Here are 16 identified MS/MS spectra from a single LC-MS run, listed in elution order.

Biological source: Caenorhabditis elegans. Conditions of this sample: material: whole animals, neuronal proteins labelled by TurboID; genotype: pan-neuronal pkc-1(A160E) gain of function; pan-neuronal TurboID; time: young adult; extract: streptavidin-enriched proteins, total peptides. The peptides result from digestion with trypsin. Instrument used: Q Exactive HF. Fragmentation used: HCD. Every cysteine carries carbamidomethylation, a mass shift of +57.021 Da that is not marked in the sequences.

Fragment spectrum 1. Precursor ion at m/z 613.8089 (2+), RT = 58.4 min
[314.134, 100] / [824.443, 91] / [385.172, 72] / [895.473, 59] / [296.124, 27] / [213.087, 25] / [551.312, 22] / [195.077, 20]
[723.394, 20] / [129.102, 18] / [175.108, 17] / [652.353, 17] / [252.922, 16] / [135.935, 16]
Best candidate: [Acetyl]-STTATATTTTTK
Assignment confidence: very likely
Molecular formula: C49H87N13O23; Precursor mass error: -0.4 ppm; Share of listed intensity explained: 82%; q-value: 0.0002; Neutral mass: 1225.603 Da; Stretches of unproven order: S1-T3, T8-K12
Explained peaks: {"129.102": "y1-18", "213.087": "b2-18", "314.134": "b3-18", "385.172": "b4-18", "551.312": "y5", "652.353": "y6", "723.394": "y7", "824.443": "y8", "895.473": "y9"}

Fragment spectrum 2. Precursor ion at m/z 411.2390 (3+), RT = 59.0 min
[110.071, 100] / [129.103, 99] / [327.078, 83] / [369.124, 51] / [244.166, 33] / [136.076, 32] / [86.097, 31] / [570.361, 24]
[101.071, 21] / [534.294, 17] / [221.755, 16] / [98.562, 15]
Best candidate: KLEYQPTKPK
Assignment confidence: very likely
Molecular formula: C57H94N14O16; Precursor mass error: -1.7 ppm; Share of listed intensity explained: 49%; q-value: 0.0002; Neutral mass: 1230.695 Da; Stretches of unproven order: K1-Y4, P6-K8, P9-K10
Explained peaks: {"86.097": "L/I immonium", "101.071": "Q immonium", "129.103": "y1-18", "136.076": "Y immonium", "244.166": "y2", "534.294": "b4", "570.361": "y5"}

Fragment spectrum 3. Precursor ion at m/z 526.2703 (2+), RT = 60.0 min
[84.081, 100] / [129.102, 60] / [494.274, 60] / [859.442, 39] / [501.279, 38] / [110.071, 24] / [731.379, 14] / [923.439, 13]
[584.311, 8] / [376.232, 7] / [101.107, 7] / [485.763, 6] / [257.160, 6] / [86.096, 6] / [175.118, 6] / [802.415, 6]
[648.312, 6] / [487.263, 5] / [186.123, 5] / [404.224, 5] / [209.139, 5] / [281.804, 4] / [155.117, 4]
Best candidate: KGAFM[Oxidation]PTAGR
Assignment confidence: near certain
Molecular formula: C45H74N14O13S; Precursor mass error: -1.9 ppm; Share of listed intensity explained: 61%; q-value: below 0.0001; Neutral mass: 1050.526 Da; Stretches of unproven order: T7-G9
Explained peaks: {"84.081": "K-17 immonium", "101.107": "a1", "175.118": "y1", "186.123": "b2", "257.160": "b3", "376.232": "a4", "404.224": "b4", "487.263": "b5-64", "501.279": "y5", "584.311": "y6-64", "648.312": "b6", "731.379": "y7-64", "802.415": "y8-64", "859.442": "y9-64", "923.439": "y9"}

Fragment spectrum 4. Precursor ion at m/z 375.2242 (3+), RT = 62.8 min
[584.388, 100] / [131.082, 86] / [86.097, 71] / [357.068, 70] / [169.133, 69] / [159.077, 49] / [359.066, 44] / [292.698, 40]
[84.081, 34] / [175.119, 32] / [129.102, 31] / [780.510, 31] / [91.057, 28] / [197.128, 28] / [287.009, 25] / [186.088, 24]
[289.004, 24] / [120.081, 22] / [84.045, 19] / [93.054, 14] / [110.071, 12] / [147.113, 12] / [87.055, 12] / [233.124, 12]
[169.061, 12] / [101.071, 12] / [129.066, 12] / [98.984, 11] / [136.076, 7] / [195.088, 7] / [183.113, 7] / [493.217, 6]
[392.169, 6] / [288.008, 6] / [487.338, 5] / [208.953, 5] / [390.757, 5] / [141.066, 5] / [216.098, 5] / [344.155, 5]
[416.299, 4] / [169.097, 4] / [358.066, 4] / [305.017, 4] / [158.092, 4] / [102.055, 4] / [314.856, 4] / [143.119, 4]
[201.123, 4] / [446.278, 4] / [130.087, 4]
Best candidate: SAGQPVPALKR
Assignment confidence: near certain
Molecular formula: C49H86N16O14; Precursor mass error: -0.2 ppm; Share of listed intensity explained: 62%; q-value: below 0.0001; Neutral mass: 1122.651 Da; Stretches of unproven order: S1-A2, P5-V6, L9-K10
Explained peaks: {"84.045": "Q-17 immonium", "84.081": "K-17 immonium", "86.097": "L/I immonium", "101.071": "Q immonium", "129.066": "AG internal", "131.082": "a2", "141.066": "b2-18", "158.092": "y1-17", "159.077": "b2", "169.097": "PA internal", "169.133": "PV-28 internal", "175.119": "y1", "186.088": "GQ internal", "197.128": "PV internal", "216.098": "b3", "292.698": "y5^2", "344.155": "b4", "390.757": "y7^2", "416.299": "y3", "446.278": "y8-17^2", "487.338": "y4", "584.388": "y5", "780.510": "y7"}

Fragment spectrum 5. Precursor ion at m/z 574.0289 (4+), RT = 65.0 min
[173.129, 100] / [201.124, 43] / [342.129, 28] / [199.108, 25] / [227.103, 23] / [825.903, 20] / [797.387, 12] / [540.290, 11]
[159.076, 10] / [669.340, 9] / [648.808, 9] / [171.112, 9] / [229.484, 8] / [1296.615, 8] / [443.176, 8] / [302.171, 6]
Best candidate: SLTPEDPEKPTDSVQEHQQK
Assignment confidence: very likely
Molecular formula: C96H153N27O38; Precursor mass error: -0.2 ppm; Share of listed intensity explained: 94%; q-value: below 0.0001; Neutral mass: 2292.086 Da; Stretches of unproven order: S1-L2, P4-D6, P7-K9, P10-V14, H17-K20
Explained peaks: {"171.112": "TP-28 internal", "173.129": "a2", "199.108": "TP internal", "201.124": "b2", "227.103": "PE internal", "302.171": "b3", "342.129": "PED internal", "443.176": "TPED internal", "540.290": "y4", "648.808": "y11^2", "669.340": "y5", "797.387": "y6", "825.903": "y14^2", "1296.615": "y11"}

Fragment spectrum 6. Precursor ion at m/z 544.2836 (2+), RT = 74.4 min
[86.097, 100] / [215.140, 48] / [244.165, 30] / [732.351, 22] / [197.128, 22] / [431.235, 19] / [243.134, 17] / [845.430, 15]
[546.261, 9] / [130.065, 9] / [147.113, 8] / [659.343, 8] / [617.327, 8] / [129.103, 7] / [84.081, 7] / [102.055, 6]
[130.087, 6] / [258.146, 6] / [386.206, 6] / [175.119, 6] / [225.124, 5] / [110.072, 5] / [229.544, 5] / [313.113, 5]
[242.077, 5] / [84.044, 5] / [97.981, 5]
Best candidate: ELLDNVEQK
Assignment confidence: near certain
Molecular formula: C46H78N12O18; Precursor mass error: -2.8 ppm; Share of listed intensity explained: 67%; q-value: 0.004; Neutral mass: 1086.553 Da; Stretches of unproven order: E1-L2, N5-Q8
Explained peaks: {"84.044": "E-18 immonium", "84.081": "K-17 immonium", "86.097": "L/I immonium", "102.055": "a1", "129.103": "y1-18", "130.087": "y1-17", "147.113": "y1", "215.140": "a2", "225.124": "b2-18", "243.134": "b2", "258.146": "y2-17", "386.206": "y3-18", "617.327": "y5", "732.351": "y6", "845.430": "y7"}

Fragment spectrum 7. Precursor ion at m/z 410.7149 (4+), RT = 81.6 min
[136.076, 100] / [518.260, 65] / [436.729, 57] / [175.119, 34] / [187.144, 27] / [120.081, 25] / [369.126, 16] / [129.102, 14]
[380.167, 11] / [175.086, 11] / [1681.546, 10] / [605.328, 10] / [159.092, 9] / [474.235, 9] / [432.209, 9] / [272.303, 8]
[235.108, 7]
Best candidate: KEFSLYANVRPCR
Assignment confidence: very likely
Molecular formula: C72H114N22O20S; Precursor mass error: +0.3 ppm; Share of listed intensity explained: 73%; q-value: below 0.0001; Neutral mass: 1638.830 Da; Stretches of unproven order: K1-L5, A7-C12
Explained peaks: {"120.081": "F immonium", "136.076": "Y immonium", "175.119": "y1", "235.108": "FS internal", "436.729": "y7^2", "474.235": "b4-18", "518.260": "y8^2", "605.328": "b5"}

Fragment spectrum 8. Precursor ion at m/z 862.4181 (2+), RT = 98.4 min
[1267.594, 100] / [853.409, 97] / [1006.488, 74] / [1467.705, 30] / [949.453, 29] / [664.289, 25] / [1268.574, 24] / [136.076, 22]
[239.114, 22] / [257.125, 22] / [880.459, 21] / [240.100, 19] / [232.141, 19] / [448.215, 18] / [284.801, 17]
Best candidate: QQSINFGSVVTDSEGR
Assignment confidence: very likely
Molecular formula: C71H114N22O28; Precursor mass error: +2.5 ppm; Share of listed intensity explained: 84%; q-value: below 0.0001; Neutral mass: 1722.822 Da; Stretches of unproven order: S3-I4, N5-F6, S8-V10, T11-D12, S13-E14, G15-R16
Explained peaks: {"232.141": "y2", "239.114": "b2-18", "240.100": "b2-17", "257.125": "b2", "448.215": "y4", "664.289": "y6", "853.409": "precursor-18^2", "949.453": "y9", "1006.488": "y10", "1267.594": "y12", "1467.705": "y14"}

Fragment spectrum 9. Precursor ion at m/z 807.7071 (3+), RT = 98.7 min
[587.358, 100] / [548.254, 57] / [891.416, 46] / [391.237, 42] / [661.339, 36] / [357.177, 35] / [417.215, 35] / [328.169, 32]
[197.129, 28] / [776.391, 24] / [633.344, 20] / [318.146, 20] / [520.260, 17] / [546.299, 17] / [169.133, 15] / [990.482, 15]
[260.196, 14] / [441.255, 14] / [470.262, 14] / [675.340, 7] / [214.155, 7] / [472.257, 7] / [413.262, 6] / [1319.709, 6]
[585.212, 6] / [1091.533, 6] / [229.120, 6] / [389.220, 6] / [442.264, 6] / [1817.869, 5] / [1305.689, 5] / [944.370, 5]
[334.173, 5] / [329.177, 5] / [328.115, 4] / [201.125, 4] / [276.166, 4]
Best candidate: LDQLPDDEQFETVDTEGNVTR
Assignment confidence: near certain
Molecular formula: C101H157N27O42; Precursor mass error: +0.6 ppm; Share of listed intensity explained: 29%; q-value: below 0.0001; Neutral mass: 2420.099 Da; Stretches of unproven order: L1-D2, P5-E11, G17-V19, T20-R21
Explained peaks: {"201.125": "a2", "229.120": "b2", "276.166": "y2", "328.115": "PDD internal", "357.177": "b3", "442.264": "a4", "470.262": "b4", "546.299": "y5", "585.212": "PDDEQ internal", "675.340": "y6", "776.391": "y7", "891.416": "y8", "990.482": "y9", "1091.533": "y10"}

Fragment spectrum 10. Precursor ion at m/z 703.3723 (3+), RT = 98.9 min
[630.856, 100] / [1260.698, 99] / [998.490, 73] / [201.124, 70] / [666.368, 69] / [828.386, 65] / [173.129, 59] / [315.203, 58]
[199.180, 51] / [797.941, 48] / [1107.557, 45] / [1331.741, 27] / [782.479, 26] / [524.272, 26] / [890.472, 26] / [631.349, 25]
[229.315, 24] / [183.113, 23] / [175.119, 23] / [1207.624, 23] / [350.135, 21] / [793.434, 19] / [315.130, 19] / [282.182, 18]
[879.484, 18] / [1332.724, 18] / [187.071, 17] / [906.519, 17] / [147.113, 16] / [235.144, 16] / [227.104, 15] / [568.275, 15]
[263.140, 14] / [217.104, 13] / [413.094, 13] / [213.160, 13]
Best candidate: LSQGEYVAPEKIENIYVR
Assignment confidence: very likely
Molecular formula: C95H150N24O30; Precursor mass error: +0.0 ppm; Share of listed intensity explained: 52%; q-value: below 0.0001; Neutral mass: 2107.095 Da; Stretches of unproven order: L1-S2, G4-V7, P9-K11, E13-V17
Explained peaks: {"173.129": "a2", "175.119": "y1", "183.113": "b2-18", "187.071": "GE internal", "201.124": "b2", "227.104": "PE internal", "235.144": "YV-28 internal", "263.140": "YV internal", "315.130": "QGE internal", "350.135": "GEY internal", "630.856": "y10^2", "666.368": "y11^2", "793.434": "y6", "890.472": "y15^2", "906.519": "y7", "1260.698": "y10", "1331.741": "y11"}
Another precursor seems to contribute: RLDGEQEIGVETPIGTVPAK, 3+, precursor 703.71. Ions: y1 147.113, y3 315.203, y8 782.479, b7 828.386, b9 998.490

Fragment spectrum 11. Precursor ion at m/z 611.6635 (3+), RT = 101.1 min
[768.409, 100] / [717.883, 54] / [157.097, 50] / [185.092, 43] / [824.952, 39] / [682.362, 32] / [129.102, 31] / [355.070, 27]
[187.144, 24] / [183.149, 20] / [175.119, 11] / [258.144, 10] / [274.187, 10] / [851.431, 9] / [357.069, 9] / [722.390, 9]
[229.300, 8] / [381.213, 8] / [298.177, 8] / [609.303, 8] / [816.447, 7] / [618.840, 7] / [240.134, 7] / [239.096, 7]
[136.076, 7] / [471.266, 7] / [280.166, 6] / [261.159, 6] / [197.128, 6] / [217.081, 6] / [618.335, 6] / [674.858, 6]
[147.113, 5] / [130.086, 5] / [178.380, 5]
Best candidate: SPLTAQFFSQNRPIAR
Assignment confidence: very likely
Molecular formula: C82H129N25O23; Precursor mass error: -0.4 ppm; Share of listed intensity explained: 62%; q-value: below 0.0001; Neutral mass: 1831.969 Da; Stretches of unproven order: S1-P2, S9-A15
Explained peaks: {"157.097": "a2", "175.119": "y1", "185.092": "b2", "280.166": "b3-18", "298.177": "b3", "381.213": "b4-18", "471.266": "y8^2", "618.335": "y10^2", "618.840": "y10^2+i", "682.362": "y11^2", "717.883": "y12^2", "768.409": "y13^2", "816.447": "y14-17^2", "824.952": "y14^2"}

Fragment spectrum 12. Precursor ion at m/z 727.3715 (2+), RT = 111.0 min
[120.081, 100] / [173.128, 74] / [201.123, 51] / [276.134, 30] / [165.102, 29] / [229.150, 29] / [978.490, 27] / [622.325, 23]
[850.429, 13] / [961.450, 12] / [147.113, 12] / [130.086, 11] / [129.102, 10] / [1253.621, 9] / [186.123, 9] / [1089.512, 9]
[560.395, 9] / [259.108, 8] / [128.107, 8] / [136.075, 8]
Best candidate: SIFQQDLSGSLMK
Assignment confidence: very likely
Molecular formula: C63H104N16O21S; Precursor mass error: +0.1 ppm; Share of listed intensity explained: 77%; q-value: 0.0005; Neutral mass: 1452.728 Da; Stretches of unproven order: S1-I2, F3-Q4, D6-L7, S8-M12
Explained peaks: {"120.081": "F immonium", "129.102": "y1-18", "130.086": "y1-17", "147.113": "y1", "173.128": "a2", "201.123": "b2", "276.134": "FQ internal", "622.325": "y6", "850.429": "y8", "978.490": "y9", "1089.512": "y10-17", "1253.621": "y11"}

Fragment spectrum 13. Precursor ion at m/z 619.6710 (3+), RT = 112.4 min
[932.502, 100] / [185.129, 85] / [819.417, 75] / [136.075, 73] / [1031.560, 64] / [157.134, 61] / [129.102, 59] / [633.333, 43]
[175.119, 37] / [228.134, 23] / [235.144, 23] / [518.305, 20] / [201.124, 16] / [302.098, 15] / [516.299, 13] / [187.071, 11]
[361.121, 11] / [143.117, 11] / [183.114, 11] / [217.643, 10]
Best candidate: IAVGADADLVIWDASGKR
Assignment confidence: very likely
Molecular formula: C82H133N23O26; Precursor mass error: +6.4 ppm; Share of listed intensity explained: 70%; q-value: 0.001; Neutral mass: 1855.991 Da; Stretches of unproven order: I1-A2, V3-L9, A14-K17
Explained peaks: {"157.134": "a2", "175.119": "y1", "185.129": "b2", "187.071": "AD internal", "228.134": "AVG internal", "302.098": "DAD internal", "518.305": "y5", "633.333": "y6", "819.417": "y7", "932.502": "y8", "1031.560": "y9"}

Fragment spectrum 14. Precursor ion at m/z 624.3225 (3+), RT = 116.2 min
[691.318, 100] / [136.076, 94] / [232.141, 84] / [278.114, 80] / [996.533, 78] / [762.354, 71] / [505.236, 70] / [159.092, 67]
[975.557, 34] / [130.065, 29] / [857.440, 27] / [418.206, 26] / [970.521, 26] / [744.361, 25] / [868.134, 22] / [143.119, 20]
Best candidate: FVNHTGGILGIAWSADGR
Assignment confidence: very likely
Molecular formula: C84H127N25O24; Precursor mass error: -1.6 ppm; Share of listed intensity explained: 61%; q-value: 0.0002; Neutral mass: 1869.946 Da; Stretches of unproven order: F1-G10, A15-D16, G17-R18
Explained peaks: {"159.092": "W immonium", "232.141": "y2", "418.206": "y4", "505.236": "y5", "691.318": "y6", "762.354": "y7", "857.440": "y8-18", "996.533": "b10"}

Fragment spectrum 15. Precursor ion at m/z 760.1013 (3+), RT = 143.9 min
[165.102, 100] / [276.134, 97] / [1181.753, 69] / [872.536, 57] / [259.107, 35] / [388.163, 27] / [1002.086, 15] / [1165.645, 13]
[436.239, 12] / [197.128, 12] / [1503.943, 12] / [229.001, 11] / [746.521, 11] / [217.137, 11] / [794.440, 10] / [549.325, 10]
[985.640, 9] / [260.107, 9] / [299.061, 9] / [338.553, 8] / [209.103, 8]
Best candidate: FQMQQIIAHPVLPLLLTTSK
Assignment confidence: very likely
Molecular formula: C106H176N26O27S; Precursor mass error: -4.3 ppm; Share of listed intensity explained: 66%; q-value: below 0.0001; Neutral mass: 2277.282 Da; Stretches of unproven order: F1-Q2, M3-H9, P10-V11, P13-L15, T17-K20
Explained peaks: {"197.128": "PV internal", "209.103": "AH internal", "259.107": "b2-17", "260.107": "QM internal", "276.134": "b2", "388.163": "QMQ internal", "436.239": "y4", "549.325": "y5", "872.536": "y8", "985.640": "y9", "1002.086": "y18^2", "1181.753": "y11"}

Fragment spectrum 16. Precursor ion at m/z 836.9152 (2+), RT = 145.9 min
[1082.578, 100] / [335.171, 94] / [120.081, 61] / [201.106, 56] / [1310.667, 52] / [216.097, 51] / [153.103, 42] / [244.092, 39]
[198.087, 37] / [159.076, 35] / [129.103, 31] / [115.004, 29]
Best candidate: ASGFPMPVFCFIATK
Assignment confidence: very likely
Molecular formula: C79H117N17O19S2; Precursor mass error: +0.3 ppm; Share of listed intensity explained: 59%; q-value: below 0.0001; Neutral mass: 1671.816 Da; Stretches of unproven order: A1-S2, P5-M6, P7-K15
Explained peaks: {"120.081": "F immonium", "129.103": "y1-18", "159.076": "b2", "198.087": "b3-18", "216.097": "b3", "1082.578": "y9", "1310.667": "y11"}